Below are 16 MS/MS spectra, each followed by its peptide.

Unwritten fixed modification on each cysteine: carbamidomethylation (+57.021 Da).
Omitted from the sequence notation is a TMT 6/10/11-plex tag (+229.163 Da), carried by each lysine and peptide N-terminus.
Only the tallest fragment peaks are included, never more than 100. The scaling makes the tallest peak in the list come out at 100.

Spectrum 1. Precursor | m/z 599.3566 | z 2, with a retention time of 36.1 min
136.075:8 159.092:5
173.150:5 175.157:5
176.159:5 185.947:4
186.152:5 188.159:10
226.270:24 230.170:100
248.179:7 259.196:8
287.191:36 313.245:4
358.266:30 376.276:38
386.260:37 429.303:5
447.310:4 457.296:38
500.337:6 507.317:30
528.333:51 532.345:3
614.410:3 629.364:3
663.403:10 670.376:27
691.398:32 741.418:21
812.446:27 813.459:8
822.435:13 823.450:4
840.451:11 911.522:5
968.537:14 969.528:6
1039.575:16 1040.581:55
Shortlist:
- GVAAYMK, confident, 99%
Calculated monoisotopic mass: 1196.6993 Da | Error: -0.6 ppm | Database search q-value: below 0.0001 | Organism: Homo sapiens | Precursor neutral mass: 1196.699 Da
Assignments:
376.276 → y1
507.317 → y2
670.376 → y3
741.418 → y4
812.446 → y5
911.522 → y6
287.191 → b1
386.260 → b2
457.296 → b3
528.333 → b4
691.398 → b5
822.435 → b6
259.196 → a1
358.266 → a2
429.303 → a3
500.337 → a4
663.403 → a5
136.075 → Imm-Y
230.170 → tag ion

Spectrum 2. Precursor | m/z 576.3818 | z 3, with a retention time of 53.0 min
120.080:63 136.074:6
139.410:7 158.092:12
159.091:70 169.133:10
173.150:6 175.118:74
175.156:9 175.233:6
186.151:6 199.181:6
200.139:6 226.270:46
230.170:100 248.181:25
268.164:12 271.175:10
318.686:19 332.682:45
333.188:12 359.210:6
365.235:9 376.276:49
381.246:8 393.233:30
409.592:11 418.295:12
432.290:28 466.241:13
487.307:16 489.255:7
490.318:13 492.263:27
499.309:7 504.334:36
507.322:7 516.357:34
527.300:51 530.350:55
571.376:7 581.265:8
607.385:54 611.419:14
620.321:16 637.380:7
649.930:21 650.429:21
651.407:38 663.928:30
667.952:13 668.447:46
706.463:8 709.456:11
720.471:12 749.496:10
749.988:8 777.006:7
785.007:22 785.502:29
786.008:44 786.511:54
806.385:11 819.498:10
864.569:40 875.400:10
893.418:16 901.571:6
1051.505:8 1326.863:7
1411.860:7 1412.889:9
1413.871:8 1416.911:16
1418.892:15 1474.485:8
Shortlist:
- YIKPVPGLLLR, confident, 99%
Calculated monoisotopic mass: 1726.1275 Da | Error: -2.3 ppm | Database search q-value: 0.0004 | Organism: Homo sapiens | Precursor neutral mass: 1726.124 Da
Assignments:
175.118 → y1
668.447 → y6
864.569 → y8
611.419 → y9²⁺
667.952 → y10²⁺
393.233 → b1
432.290 → b3²⁺
530.350 → b5²⁺
607.385 → b7²⁺
1326.863 → b8
663.928 → b8²⁺
720.471 → b9²⁺
777.006 → b10²⁺
158.092 → y1-NH3
271.175 → y2-NH3
651.407 → y6-NH3
365.235 → a1
268.164 → internal PGL
381.246 → internal PGLL
136.074 → Imm-Y
230.170 → tag ion

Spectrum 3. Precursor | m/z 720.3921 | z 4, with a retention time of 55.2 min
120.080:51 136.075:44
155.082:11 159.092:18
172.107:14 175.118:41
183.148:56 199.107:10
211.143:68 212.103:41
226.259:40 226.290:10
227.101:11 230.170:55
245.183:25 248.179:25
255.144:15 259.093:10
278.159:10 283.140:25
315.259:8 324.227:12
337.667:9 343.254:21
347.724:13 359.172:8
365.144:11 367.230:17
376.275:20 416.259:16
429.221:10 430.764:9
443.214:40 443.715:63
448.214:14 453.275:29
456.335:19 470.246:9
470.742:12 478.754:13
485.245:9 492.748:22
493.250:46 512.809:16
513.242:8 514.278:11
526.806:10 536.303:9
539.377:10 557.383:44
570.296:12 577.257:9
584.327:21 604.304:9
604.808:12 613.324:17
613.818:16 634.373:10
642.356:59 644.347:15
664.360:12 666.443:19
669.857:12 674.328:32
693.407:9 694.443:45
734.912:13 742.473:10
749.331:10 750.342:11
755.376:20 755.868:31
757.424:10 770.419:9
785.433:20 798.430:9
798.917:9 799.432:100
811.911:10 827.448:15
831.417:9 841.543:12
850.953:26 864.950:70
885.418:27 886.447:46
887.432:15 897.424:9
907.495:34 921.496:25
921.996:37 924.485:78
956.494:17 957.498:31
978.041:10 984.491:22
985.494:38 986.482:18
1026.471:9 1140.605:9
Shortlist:
- VQQELSRPGMLEMLLPGQPEAVAR, probable, 90%
Calculated monoisotopic mass: 2877.5408 Da | Error: -0.5 ppm | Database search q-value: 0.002 | Organism: Homo sapiens | Precursor neutral mass: 2877.539 Da
Assignments:
175.118 → y1
416.259 → y4
642.356 → y6
770.419 → y7
827.448 → y8
924.485 → y9
584.327 → b8²⁺
734.912 → b11²⁺
799.432 → b12²⁺
864.950 → b13²⁺
921.496 → b14²⁺
978.041 → b15²⁺
526.806 → b7-H2O²⁺
669.857 → b10-NH3²⁺
283.140 → internal PGQ
324.227 → internal LLP
230.170 → tag ion
921.996 → b14²⁺ isotope

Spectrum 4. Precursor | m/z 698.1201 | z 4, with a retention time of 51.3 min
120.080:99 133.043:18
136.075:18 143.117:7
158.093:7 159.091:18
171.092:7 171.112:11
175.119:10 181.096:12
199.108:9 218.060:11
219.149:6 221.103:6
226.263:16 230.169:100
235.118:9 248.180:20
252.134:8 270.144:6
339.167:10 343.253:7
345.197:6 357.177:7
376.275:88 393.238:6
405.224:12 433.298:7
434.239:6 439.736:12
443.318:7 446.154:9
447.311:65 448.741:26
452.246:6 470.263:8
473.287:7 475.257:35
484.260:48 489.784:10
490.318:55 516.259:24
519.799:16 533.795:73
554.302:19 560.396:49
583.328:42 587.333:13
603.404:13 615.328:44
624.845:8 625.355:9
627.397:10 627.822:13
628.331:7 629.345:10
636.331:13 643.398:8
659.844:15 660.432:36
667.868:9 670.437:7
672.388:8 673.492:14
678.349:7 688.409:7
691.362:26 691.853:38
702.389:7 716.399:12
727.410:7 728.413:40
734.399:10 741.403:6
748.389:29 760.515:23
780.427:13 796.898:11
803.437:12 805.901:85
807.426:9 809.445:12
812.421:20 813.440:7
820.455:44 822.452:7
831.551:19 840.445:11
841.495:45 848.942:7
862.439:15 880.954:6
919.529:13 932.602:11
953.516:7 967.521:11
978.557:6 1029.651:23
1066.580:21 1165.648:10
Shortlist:
- ITGGGGHSAVVTDGGDLFVCGLNK, confident, 99%
Calculated monoisotopic mass: 2788.4584 Da | Error: -2.5 ppm | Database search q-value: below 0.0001 | Organism: Homo sapiens | Precursor neutral mass: 2788.451 Da
Assignments:
376.275 → y1
490.318 → y2
603.404 → y3
660.432 → y4
820.455 → y5
919.529 → y6
343.253 → b1
672.388 → b6
809.445 → b7
405.224 → b7²⁺
448.741 → b8²⁺
967.521 → b9
484.260 → b9²⁺
1066.580 → b10
533.795 → b10²⁺
1165.648 → b11
583.328 → b11²⁺
691.362 → b13²⁺
748.389 → b15²⁺
805.901 → b16²⁺
862.439 → b17²⁺
473.287 → y2-NH3
643.398 → y4-NH3
803.437 → y5-NH3
439.736 → b8-H2O²⁺
475.257 → b9-H2O²⁺
624.845 → b12-H2O²⁺
796.898 → b16-H2O²⁺
143.117 → internal AV-CO
171.112 → internal AV
218.060 → internal CG
120.080 → Imm-F
133.043 → Imm-C(cam)
230.169 → tag ion

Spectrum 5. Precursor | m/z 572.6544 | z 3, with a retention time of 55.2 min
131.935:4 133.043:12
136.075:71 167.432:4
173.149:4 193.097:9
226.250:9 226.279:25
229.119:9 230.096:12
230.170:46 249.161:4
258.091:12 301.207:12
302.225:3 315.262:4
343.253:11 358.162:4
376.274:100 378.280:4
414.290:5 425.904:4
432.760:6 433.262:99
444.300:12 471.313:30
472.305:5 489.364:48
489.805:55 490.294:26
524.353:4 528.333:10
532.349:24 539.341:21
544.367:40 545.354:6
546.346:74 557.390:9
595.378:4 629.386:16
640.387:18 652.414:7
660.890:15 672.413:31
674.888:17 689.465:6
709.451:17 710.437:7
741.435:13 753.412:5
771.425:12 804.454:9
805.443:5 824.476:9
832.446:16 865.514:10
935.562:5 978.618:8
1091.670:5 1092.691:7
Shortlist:
- ITLDCIMTYK, confident, 99%
Calculated monoisotopic mass: 1714.9403 Da | Error: +0.6 ppm | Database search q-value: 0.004 | Organism: Homo sapiens | Precursor neutral mass: 1714.941 Da
Assignments:
376.274 → y1
539.341 → y2
640.387 → y3
771.425 → y4
343.253 → b1
444.300 → b2
557.390 → b3
672.413 → b4
832.446 → b5
753.412 → y4-H2O
315.262 → a1
804.454 → a5
133.043 → Imm-C(cam)
136.075 → Imm-Y
230.170 → tag ion

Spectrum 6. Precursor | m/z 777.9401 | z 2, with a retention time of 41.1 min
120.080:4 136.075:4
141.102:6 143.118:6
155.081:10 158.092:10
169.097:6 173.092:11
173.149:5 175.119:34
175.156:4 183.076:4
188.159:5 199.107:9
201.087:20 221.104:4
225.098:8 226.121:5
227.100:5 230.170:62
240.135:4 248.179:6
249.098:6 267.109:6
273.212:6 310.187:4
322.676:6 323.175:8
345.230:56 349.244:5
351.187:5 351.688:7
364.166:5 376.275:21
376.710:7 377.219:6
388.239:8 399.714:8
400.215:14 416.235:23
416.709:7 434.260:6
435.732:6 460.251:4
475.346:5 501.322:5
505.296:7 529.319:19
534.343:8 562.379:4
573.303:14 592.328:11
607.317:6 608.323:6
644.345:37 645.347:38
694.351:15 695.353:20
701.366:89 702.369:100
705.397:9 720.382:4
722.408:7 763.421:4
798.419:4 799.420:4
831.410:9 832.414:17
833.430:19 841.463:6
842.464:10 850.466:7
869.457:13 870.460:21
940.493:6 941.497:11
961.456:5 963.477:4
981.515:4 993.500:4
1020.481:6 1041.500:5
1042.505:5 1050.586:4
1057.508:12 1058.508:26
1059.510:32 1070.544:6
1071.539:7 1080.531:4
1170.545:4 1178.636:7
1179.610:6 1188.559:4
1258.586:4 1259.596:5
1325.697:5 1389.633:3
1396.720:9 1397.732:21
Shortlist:
- FGASIQCSVK, probable, 90%
Calculated monoisotopic mass: 1553.8641 Da | Error: +1.0 ppm | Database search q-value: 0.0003 | Organism: Homo sapiens | Precursor neutral mass: 1553.866 Da
Assignments:
376.275 → y1
475.346 → y2
562.379 → y3
722.408 → y4
850.466 → y5
1050.586 → y7
1178.636 → y9
434.260 → b2
505.296 → b3
592.328 → b4
993.500 → b7
1080.531 → b8
1179.610 → b9
833.430 → y5-NH3
349.244 → a1
120.080 → Imm-F
230.170 → tag ion

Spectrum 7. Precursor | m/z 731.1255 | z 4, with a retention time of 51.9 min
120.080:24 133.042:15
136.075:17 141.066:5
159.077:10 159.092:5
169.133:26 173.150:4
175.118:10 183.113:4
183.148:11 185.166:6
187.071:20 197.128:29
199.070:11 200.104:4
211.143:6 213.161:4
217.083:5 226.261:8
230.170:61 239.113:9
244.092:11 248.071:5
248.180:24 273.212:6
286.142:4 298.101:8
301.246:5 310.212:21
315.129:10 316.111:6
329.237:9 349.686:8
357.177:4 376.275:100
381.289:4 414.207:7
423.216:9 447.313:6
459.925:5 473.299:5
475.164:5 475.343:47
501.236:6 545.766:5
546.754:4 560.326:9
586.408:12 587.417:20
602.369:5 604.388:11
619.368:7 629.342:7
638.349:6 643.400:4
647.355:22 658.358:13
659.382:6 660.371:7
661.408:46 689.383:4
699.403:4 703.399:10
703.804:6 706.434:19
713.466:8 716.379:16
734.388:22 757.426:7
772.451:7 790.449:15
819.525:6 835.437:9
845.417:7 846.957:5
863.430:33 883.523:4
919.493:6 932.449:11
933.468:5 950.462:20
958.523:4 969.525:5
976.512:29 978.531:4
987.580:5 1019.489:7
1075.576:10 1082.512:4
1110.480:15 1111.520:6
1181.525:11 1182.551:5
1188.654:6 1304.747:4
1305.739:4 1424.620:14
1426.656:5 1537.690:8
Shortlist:
- VGSSSSESCAQDLPVLVGEEGEVK, confident, 99%
Calculated monoisotopic mass: 2920.4741 Da | Error: -0.4 ppm | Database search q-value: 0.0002 | Organism: Homo sapiens | Precursor neutral mass: 2920.473 Da
Assignments:
376.275 → y1
475.343 → y2
604.388 → y3
661.408 → y4
790.449 → y5
919.493 → y6
976.512 → y7
1075.576 → y8
1188.654 → y9
329.237 → b1
473.299 → b3
560.326 → b4
647.355 → b5
734.388 → b6
863.430 → b7
950.462 → b8
1110.480 → b9
1181.525 → b10
1424.620 → b12
1537.690 → b13
643.400 → y4-H2O
629.342 → b5-H2O
716.379 → b6-H2O
845.417 → b7-H2O
932.449 → b8-H2O
301.246 → a1
835.437 → a7
159.077 → internal GE-CO
169.133 → internal PV-CO
183.148 → internal LP-CO
185.166 → internal VL-CO
187.071 → internal GE
197.128 → internal PV
199.070 → internal SE-H2O
200.104 → internal AQ
211.143 → internal LP
213.161 → internal VL
217.083 → internal SE
244.092 → internal QD
248.071 → internal SC
298.101 → internal GEE-H2O
310.212 → internal LPV
315.129 → internal AQD
316.111 → internal GEE
357.177 → internal QDL
133.042 → Imm-C(cam)
230.170 → tag ion

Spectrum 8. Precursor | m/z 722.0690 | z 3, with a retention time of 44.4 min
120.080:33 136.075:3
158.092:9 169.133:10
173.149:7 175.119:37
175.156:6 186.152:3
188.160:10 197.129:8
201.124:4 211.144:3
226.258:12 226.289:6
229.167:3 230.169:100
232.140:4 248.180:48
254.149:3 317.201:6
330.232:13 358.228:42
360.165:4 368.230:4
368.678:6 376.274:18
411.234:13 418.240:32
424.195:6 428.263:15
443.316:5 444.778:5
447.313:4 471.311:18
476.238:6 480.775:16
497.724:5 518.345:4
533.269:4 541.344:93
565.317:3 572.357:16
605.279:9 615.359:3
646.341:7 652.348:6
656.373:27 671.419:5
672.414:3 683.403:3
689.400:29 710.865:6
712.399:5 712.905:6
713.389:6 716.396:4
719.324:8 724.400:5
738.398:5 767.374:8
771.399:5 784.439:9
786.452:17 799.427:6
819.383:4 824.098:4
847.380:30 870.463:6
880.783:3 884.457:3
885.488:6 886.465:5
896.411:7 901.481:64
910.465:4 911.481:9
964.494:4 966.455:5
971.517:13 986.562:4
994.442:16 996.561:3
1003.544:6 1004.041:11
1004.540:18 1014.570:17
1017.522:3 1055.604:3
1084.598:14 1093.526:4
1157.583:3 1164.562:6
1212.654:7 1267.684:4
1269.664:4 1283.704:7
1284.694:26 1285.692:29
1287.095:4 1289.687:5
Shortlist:
- STFSFSMTKPSEK, probable, 90%
Calculated monoisotopic mass: 2163.1854 Da | Error: -0.1 ppm | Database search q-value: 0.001 | Organism: Homo sapiens | Precursor neutral mass: 2163.185 Da
Assignments:
376.274 → y1
689.400 → y4
317.201 → b1
565.317 → b3
652.348 → b4
738.398 → b9²⁺
716.396 → parent-NH3³⁺
120.080 → Imm-F
230.169 → tag ion

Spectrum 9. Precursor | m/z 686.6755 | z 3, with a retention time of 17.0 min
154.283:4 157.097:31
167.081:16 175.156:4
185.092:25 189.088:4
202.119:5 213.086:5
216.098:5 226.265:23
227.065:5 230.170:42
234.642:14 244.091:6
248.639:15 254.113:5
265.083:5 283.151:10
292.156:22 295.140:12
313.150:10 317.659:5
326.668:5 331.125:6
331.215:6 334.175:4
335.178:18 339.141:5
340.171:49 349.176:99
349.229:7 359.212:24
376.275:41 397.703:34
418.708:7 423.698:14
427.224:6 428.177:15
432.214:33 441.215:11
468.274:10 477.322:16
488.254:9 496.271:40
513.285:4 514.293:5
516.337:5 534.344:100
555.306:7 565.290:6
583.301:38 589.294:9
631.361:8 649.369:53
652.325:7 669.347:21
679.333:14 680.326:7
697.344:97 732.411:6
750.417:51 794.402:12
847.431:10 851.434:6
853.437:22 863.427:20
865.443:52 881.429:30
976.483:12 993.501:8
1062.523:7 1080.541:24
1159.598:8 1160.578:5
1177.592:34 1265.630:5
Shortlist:
- EHSNPSPSQDTDGTK, confident, 99%
Calculated monoisotopic mass: 2057.0067 Da | Error: -1.0 ppm | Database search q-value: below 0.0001 | Organism: Homo sapiens | Precursor neutral mass: 2057.005 Da
Assignments:
376.275 → y1
477.322 → y2
534.344 → y3
649.369 → y4
750.417 → y5
865.443 → y6
993.501 → y7
1080.541 → y8
1177.592 → y9
589.294 → y9²⁺
359.212 → b1
496.271 → b2
248.639 → b2²⁺
583.301 → b3
292.156 → b3²⁺
697.344 → b4
349.176 → b4²⁺
794.402 → b5
397.703 → b5²⁺
881.429 → b6
441.215 → b6²⁺
516.337 → y3-H2O
631.361 → y4-H2O
732.411 → y5-H2O
847.431 → y6-H2O
976.483 → y7-NH3
488.254 → y7-H2O²⁺
1062.523 → y8-H2O
565.290 → b3-H2O
283.151 → b3-H2O²⁺
679.333 → b4-H2O
340.171 → b4-H2O²⁺
863.427 → b6-H2O
432.214 → b6-H2O²⁺
331.215 → a1
468.274 → a2
555.306 → a3
669.347 → a4
853.437 → a6
157.097 → internal PS-CO
167.081 → internal PS-H2O
185.092 → internal PS
216.098 → internal SQ
244.091 → internal QD
295.140 → internal PSQ-H2O
313.150 → internal PSQ
331.125 → internal SQD
339.141 → internal HSN
428.177 → internal PSQD
230.170 → tag ion

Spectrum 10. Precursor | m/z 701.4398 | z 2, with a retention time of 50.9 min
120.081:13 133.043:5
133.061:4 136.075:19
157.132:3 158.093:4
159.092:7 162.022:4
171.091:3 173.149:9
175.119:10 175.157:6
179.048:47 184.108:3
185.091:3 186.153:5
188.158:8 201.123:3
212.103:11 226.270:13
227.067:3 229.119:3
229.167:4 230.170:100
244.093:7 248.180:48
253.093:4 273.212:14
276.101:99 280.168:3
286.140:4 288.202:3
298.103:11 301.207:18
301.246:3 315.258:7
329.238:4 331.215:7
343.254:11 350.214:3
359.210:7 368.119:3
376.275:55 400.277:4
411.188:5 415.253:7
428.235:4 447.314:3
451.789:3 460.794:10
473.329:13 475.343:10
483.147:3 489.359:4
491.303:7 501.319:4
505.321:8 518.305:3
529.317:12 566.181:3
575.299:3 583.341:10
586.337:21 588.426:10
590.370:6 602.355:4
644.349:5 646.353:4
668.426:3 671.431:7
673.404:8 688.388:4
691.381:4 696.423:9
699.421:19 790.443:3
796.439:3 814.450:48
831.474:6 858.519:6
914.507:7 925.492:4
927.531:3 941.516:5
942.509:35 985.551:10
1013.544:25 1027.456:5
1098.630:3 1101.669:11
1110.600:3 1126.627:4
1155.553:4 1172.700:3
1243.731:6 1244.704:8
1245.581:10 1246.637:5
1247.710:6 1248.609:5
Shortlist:
- APSLTDLVK, probable, 95%
Calculated monoisotopic mass: 1400.8645 Da | Error: +0.4 ppm | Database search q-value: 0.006 | Organism: Homo sapiens | Precursor neutral mass: 1400.865 Da
Assignments:
376.275 → y1
475.343 → y2
588.426 → y3
1101.669 → y8
301.207 → b1
699.421 → b5
814.450 → b6
927.531 → b7
796.439 → b6-H2O
273.212 → a1
671.431 → a5
230.170 → tag ion

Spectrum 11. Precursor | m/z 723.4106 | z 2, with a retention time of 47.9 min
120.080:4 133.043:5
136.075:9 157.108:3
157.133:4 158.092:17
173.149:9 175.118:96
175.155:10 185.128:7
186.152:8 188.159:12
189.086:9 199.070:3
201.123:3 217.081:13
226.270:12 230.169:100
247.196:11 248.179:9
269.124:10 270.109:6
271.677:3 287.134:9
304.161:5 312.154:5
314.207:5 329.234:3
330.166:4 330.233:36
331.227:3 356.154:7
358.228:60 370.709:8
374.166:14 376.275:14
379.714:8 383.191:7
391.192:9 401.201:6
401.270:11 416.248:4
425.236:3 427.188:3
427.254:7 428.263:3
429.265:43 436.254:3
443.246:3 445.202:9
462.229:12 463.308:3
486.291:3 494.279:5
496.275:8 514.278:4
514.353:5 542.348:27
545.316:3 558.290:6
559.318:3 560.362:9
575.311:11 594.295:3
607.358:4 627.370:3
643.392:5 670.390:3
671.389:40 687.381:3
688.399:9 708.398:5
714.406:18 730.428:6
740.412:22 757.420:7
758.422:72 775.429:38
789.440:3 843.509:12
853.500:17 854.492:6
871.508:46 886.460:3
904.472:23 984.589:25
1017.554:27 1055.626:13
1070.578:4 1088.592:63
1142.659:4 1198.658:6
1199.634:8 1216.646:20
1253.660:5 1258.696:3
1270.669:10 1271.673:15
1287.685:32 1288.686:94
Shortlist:
- QALESILASER, confident, 99%
Calculated monoisotopic mass: 1444.8088 Da | Error: -1.5 ppm | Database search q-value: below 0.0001 | Organism: Homo sapiens | Precursor neutral mass: 1444.807 Da
Assignments:
175.118 → y1
304.161 → y2
391.192 → y3
462.229 → y4
575.311 → y5
688.399 → y6
775.429 → y7
904.472 → y8
1017.554 → y9
1088.592 → y10
358.228 → b1
429.265 → b2
542.348 → b3
671.389 → b4
758.422 → b5
871.508 → b6
984.589 → b7
1055.626 → b8
1142.659 → b9
157.108 → y1-H2O
158.092 → y1-NH3
287.134 → y2-NH3
374.166 → y3-NH3
445.202 → y4-NH3
558.290 → y5-NH3
670.390 → y6-H2O
757.420 → y7-H2O
886.460 → y8-H2O
1070.578 → y10-H2O
740.412 → b5-H2O
853.500 → b6-H2O
330.233 → a1
401.270 → a2
514.353 → a3
643.392 → a4
730.428 → a5
843.509 → a6
714.406 → parent-H2O²⁺
157.133 → internal AL-CO
185.128 → internal AL
189.086 → internal ES-CO
199.070 → internal ES-H2O
201.123 → internal SI
217.081 → internal ES
312.154 → internal LES-H2O
314.207 → internal SIL
330.166 → internal LES
401.201 → internal ALES
443.246 → internal LESI
230.169 → tag ion

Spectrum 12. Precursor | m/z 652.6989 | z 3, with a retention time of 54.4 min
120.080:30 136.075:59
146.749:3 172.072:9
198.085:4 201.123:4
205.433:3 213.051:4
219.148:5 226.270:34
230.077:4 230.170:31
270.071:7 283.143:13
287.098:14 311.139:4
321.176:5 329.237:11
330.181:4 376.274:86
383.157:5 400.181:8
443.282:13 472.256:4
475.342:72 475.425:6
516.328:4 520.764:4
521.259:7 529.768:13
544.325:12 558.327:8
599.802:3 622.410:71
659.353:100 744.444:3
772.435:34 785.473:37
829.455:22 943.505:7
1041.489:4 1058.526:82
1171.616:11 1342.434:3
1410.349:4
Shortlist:
- VNTDLGNDLYFVK, confident, 99%
Calculated monoisotopic mass: 1955.0770 Da | Error: -1.1 ppm | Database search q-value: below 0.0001 | Organism: Homo sapiens | Precursor neutral mass: 1955.075 Da
Assignments:
376.274 → y1
475.342 → y2
622.410 → y3
785.473 → y4
329.237 → b1
443.282 → b2
544.325 → b3
659.353 → b4
772.435 → b5
829.455 → b6
943.505 → b7
1058.526 → b8
1171.616 → b9
516.328 → a3
744.444 → a5
172.072 → internal GN
230.077 → internal ND
283.143 → internal YF-CO
287.098 → internal GND
311.139 → internal YF
400.181 → internal DLGN
120.080 → Imm-F
136.075 → Imm-Y
230.170 → tag ion

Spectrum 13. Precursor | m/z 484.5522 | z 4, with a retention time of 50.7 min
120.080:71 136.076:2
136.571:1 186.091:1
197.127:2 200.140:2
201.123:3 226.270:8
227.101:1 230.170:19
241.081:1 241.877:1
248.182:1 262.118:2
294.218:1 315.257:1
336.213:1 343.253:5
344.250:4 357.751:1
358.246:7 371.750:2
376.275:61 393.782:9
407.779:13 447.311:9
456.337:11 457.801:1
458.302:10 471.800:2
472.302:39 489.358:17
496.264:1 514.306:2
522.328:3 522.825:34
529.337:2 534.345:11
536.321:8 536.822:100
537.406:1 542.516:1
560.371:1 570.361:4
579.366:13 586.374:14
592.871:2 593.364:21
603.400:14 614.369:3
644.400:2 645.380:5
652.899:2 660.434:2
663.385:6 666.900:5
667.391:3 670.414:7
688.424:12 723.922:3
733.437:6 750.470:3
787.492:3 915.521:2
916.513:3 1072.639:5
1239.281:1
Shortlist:
- KQVEEIFNLK, confident, 99%
Calculated monoisotopic mass: 1934.1809 Da | Error: -0.6 ppm | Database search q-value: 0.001 | Organism: Homo sapiens | Precursor neutral mass: 1934.180 Da
Assignments:
376.275 → y1
489.358 → y2
603.400 → y3
750.470 → y4
294.218 → b1²⁺
358.246 → b2²⁺
407.779 → b3²⁺
472.302 → b4²⁺
1072.639 → b5
536.822 → b5²⁺
593.364 → b6²⁺
666.900 → b7²⁺
723.922 → b8²⁺
586.374 → y3-NH3
733.437 → y4-NH3
262.118 → internal FN
120.080 → Imm-F
230.170 → tag ion

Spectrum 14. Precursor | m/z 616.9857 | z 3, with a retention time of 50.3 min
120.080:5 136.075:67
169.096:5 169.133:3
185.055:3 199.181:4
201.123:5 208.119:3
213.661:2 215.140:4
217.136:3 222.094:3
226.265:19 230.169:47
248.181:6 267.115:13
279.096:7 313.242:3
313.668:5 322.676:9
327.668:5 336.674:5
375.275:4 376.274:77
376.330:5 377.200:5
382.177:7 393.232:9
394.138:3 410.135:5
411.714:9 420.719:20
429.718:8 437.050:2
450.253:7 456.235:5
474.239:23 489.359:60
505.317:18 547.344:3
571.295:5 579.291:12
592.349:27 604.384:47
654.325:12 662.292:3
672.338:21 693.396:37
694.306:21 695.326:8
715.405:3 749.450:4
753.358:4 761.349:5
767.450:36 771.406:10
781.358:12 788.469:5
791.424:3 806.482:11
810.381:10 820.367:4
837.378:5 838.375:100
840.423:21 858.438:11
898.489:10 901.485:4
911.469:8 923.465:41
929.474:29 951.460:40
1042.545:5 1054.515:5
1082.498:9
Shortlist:
- YGEDSGLMYDLK, confident, 99%
Calculated monoisotopic mass: 1847.9381 Da | Error: -1.5 ppm | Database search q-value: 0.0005 | Organism: Homo sapiens | Precursor neutral mass: 1847.935 Da
Assignments:
376.274 → y1
489.359 → y2
604.384 → y3
767.450 → y4
898.489 → y5
393.232 → b1
450.253 → b2
579.291 → b3
781.358 → b5
838.375 → b6
951.460 → b7
1082.498 → b8
820.367 → b6-H2O
753.358 → a5
810.381 → a6
923.465 → a7
279.096 → internal YD
410.135 → internal MYD
136.075 → Imm-Y
230.169 → tag ion

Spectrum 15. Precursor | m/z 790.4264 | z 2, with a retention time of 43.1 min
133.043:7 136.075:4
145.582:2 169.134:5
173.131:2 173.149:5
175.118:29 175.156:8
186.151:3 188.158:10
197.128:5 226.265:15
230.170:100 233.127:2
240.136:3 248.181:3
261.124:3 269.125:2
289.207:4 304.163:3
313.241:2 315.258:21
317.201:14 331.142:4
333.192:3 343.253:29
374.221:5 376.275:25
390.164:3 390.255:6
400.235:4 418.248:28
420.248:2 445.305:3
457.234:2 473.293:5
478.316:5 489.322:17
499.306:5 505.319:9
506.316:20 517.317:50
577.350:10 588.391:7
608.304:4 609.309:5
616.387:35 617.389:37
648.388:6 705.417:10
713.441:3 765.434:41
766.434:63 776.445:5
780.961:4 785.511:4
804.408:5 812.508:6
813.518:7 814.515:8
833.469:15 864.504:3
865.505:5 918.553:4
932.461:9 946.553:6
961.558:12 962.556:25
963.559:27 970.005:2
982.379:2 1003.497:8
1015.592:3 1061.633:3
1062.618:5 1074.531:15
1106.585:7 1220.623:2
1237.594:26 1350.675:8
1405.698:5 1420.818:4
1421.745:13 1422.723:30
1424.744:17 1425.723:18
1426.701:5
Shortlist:
- LYAAGAGLCVAER, confident, 99%
Calculated monoisotopic mass: 1578.8391 Da | Error: -0.5 ppm | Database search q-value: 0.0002 | Organism: Homo sapiens | Precursor neutral mass: 1578.838 Da
Assignments:
175.118 → y1
304.163 → y2
804.408 → y7
932.461 → y9
1003.497 → y10
1074.531 → y11
1237.594 → y12
343.253 → b1
506.316 → b2
577.350 → b3
648.388 → b4
705.417 → b5
776.445 → b6
833.469 → b7
946.553 → b8
1106.585 → b9
457.234 → y4-NH3
315.258 → a1
478.316 → a2
918.553 → a8
331.142 → internal GLC
133.043 → Imm-C(cam)
136.075 → Imm-Y
230.170 → tag ion

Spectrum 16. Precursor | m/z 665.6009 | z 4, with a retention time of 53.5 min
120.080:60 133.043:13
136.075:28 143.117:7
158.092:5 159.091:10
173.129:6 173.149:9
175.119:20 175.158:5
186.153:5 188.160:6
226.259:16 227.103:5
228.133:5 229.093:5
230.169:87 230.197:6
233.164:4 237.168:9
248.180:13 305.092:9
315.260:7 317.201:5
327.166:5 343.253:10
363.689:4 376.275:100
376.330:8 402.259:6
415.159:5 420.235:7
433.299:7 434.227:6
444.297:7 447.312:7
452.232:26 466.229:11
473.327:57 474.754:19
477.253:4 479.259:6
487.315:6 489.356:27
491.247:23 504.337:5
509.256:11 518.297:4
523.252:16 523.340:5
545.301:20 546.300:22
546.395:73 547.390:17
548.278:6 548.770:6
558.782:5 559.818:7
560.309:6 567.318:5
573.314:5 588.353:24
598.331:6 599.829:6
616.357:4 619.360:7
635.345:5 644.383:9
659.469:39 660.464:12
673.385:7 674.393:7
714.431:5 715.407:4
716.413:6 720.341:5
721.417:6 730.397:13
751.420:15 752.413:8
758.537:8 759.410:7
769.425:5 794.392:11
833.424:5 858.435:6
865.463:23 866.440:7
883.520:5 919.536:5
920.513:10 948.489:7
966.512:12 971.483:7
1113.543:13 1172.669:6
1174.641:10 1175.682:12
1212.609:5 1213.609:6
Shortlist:
- LTGSYNTM(ox)VGNNEGSMVLGLK, probable, 95%
Calculated monoisotopic mass: 2658.3763 Da | Error: -0.7 ppm | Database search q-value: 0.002 | Organism: Homo sapiens | Precursor neutral mass: 2658.374 Da
Assignments:
376.275 → y1
489.356 → y2
659.469 → y4
758.537 → y5
343.253 → b1
444.297 → b2
588.353 → b4
751.420 → b5
865.463 → b6
966.512 → b7
1113.543 → b8
1212.609 → b9
948.489 → b7-H2O
315.260 → a1
473.327 → a3
415.159 → internal GNNE
136.075 → Imm-Y
230.169 → tag ion
1213.609 → b9 isotope

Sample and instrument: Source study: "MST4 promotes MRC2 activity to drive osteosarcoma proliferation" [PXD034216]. Taxonomy: Homo sapiens. Experimental condition: strain: SaOS-2; material: osteosarcoma cells; tmt mix: MST4 overexpression and empty vector control, three replicates each. Proteins were subjected to digestion with trypsin. Fragment spectra were generated by HCD and measured on Orbitrap Fusion.